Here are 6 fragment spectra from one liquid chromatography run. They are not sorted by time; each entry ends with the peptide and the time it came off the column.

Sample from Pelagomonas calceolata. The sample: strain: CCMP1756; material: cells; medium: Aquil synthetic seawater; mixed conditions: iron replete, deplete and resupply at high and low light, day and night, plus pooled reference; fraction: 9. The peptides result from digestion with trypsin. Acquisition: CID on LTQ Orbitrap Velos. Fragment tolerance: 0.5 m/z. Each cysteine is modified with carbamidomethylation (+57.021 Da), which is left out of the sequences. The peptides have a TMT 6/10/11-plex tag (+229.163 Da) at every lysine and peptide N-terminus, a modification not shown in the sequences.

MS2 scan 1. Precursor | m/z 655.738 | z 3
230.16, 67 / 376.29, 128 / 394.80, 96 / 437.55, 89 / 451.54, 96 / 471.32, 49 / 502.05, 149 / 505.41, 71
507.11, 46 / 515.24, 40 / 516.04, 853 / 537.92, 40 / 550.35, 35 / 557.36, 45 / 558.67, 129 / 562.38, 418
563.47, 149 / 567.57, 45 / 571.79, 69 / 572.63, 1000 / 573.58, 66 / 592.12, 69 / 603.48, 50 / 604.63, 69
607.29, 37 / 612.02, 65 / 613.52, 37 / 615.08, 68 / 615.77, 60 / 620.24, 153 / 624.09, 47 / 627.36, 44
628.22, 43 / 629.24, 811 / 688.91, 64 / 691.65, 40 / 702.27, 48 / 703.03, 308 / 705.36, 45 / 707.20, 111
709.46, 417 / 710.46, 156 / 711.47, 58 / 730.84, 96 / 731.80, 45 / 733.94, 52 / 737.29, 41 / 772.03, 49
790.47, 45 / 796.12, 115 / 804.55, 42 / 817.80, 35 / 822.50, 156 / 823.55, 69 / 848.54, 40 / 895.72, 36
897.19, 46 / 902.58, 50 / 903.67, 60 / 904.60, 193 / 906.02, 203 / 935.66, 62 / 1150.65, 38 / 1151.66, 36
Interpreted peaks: y1 +K (376.29), y2 +E (505.41), y3 +G (562.38), y4 +F (709.46), y5 +L (822.50), y6 +L (935.66), b3(2+) +KSN (394.80), b4(2+) +L (451.54), b5(2+) +E (516.04), b6(2+) +L (572.63), b7(2+) +L (629.24), b9(2+) +FG (730.84), y5-18 (804.55), b7-18(2+) or b7-17(2+) (620.24), y3 M+1 (563.47), y4 M+1 (710.46), y5 M+1 (823.55)
Leading candidate: KSNLELLFGEK (secure)
Eluted at 58.1 min

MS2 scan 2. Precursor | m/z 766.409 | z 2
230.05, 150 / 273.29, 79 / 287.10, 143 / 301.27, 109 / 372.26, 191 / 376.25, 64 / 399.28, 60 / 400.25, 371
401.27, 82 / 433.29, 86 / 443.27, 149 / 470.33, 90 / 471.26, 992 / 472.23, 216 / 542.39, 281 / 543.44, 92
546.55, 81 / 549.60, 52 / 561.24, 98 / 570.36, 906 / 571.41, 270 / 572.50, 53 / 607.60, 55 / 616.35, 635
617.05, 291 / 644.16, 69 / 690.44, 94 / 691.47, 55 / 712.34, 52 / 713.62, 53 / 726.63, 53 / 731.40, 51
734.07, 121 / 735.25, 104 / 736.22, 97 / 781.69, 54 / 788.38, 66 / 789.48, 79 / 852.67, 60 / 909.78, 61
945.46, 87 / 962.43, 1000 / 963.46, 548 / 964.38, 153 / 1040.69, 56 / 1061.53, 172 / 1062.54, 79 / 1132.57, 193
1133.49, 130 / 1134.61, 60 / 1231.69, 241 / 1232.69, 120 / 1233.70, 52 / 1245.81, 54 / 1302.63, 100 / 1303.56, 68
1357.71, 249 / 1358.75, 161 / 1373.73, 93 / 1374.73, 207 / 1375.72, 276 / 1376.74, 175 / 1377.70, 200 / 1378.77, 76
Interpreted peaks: y7(2+) (376.25), y8(2+) +N (433.29), y9 +P (962.43), y10 +V (1061.53), y11 +A (1132.57), b1 +G (287.10), b2 +L (400.25), b3 +A (471.26), b4 +V (570.36), b7 +PNA (852.67), b9 +GM (1040.69), b12 +TTD (1357.71), y9-17 (945.46), a2 (372.26), a3 (443.27), a4 (542.39), b2 M+1 (401.27), b3 M+1 (472.23), b4 M+1 (571.41), y9 M+1 (963.46), y10 M+1 (1062.54), y11 M+1 (1133.49), b12 M+1 (1358.75)
Leading candidate: GLAVPNAGMTTDR (secure)
Eluted at 44.9 min

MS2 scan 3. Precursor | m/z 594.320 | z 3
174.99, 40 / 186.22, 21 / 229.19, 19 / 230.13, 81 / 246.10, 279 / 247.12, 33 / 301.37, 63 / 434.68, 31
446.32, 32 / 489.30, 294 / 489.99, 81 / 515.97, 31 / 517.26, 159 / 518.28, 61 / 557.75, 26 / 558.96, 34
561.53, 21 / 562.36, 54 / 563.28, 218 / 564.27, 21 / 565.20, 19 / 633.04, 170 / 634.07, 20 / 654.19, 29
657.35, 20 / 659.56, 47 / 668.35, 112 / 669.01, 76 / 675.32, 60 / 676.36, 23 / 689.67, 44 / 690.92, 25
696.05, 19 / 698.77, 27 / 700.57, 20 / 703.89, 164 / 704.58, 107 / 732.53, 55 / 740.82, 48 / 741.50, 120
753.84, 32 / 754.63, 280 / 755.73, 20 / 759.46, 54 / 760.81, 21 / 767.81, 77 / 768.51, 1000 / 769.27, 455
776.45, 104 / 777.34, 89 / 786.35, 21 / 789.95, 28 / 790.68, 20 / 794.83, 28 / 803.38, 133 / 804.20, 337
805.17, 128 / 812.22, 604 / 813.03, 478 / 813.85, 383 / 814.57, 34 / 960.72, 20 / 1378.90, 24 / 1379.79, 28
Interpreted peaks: y1 +R (174.99), y2 +A (246.10), y5 +KAE (803.38), y10(2+) (633.04), y12(2+) +SE (740.82), b3 +ASE (517.26), b5 +AS (675.32), b8(2+) +ESS (489.99), b9(2+) +K (668.35), b10(2+) +A (703.89), b11(2+) +E (768.51), b5-18 (657.35), b11-18(2+) (759.46), b12-18(2+) (794.83), y7(2+) or a3 (489.30), b12(2+) or b6 (804.20), b3 M+1 (518.28), b5 M+1 (676.36)
Leading candidate: ASEASESSKAEAR (secure)
Eluted at 25.5 min

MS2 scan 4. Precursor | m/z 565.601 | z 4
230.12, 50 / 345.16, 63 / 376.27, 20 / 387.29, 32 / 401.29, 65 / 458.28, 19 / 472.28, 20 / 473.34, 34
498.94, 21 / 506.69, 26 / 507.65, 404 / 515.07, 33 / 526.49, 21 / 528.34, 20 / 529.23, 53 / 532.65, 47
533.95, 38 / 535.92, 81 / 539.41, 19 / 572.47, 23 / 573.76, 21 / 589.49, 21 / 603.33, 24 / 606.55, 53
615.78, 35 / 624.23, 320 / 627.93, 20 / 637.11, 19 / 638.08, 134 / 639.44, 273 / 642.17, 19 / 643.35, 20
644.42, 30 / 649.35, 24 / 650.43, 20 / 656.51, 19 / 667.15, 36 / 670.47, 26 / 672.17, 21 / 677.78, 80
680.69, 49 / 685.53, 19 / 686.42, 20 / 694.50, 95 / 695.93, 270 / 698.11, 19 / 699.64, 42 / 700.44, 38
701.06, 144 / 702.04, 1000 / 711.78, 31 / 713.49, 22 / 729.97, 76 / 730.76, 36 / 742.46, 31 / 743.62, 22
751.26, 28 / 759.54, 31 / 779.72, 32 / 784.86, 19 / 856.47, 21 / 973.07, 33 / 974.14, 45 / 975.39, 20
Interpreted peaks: y3 +GKR (589.49), y5 +GL (759.54), y9(2+) (624.23), y11(2+) +PD (729.97), y13(3+) +VK (639.44), b1 +D (345.16), b5(2+) (507.65), b7(2+) +NF (638.08), b8(2+) +L (694.50), b13(3+) (695.93)
Leading candidate: DVKPDNFLIGLGKR (secure)
Eluted at 53.5 min

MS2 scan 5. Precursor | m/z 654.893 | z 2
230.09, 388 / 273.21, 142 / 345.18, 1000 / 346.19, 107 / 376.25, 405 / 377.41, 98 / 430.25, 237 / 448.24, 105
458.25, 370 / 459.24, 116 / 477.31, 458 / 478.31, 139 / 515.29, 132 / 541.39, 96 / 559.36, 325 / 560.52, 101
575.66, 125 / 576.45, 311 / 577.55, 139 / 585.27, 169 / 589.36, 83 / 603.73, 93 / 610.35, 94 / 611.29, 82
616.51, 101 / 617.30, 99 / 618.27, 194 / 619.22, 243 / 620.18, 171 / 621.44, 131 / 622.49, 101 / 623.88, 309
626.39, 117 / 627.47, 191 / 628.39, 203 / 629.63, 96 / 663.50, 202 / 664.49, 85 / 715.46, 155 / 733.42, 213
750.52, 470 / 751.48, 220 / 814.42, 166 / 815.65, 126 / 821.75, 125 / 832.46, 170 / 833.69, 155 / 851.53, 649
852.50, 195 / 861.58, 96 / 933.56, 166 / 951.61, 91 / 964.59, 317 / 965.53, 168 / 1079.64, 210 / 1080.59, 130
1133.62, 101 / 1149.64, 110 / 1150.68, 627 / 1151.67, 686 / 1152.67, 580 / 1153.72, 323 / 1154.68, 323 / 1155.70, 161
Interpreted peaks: y1 +K (376.25), y2 +T (477.31), y3 +V (576.45), y4 +S (663.50), y5 +S (750.52), y6 +T (851.53), y7 +I (964.59), b1 +D (345.18), b2 +I (458.25), b3 +T (559.36), b5 +SS (733.42), b6 +V (832.46), b7 +T (933.56), b3-18 (541.39), b4-18 (628.39), b5-18 (715.46), b6-18 (814.42), a2 (430.25), y1 M+1 (377.41), b2 M+1 (459.24), y2 M+1 (478.31), b3 M+1 (560.52), y3 M+1 (577.55), y4 M+1 (664.49), y5 M+1 (751.48), y6 M+1 (852.50), y7 M+1 (965.53)
Leading candidate: DITSSVTK (secure)
Eluted at 39.8 min

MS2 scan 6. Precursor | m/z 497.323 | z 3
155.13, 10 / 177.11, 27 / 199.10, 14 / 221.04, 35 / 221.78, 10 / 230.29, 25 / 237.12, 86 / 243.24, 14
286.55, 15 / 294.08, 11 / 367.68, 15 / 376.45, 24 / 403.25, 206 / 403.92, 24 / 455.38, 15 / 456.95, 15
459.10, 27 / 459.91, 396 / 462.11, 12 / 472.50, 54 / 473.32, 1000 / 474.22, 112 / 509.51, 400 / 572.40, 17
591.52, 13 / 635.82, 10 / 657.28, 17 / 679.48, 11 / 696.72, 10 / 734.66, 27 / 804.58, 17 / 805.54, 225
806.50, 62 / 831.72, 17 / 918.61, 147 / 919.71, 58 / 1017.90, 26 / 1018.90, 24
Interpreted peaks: y1 +K (376.45), y2 +P (473.32), y2(2+) (237.12), b4 (734.66), b5 +A (805.54), b5(2+) (403.25), b6 +L (918.61), b6(2+) (459.91), b7 +V (1017.90), b7(2+) (509.51), b2-18 (472.50), y2 M+1 (474.22), b5 M+1 (806.50), b6 M+1 (919.71)
Leading candidate: LFPFALVPK (secure)
Eluted at 72.8 min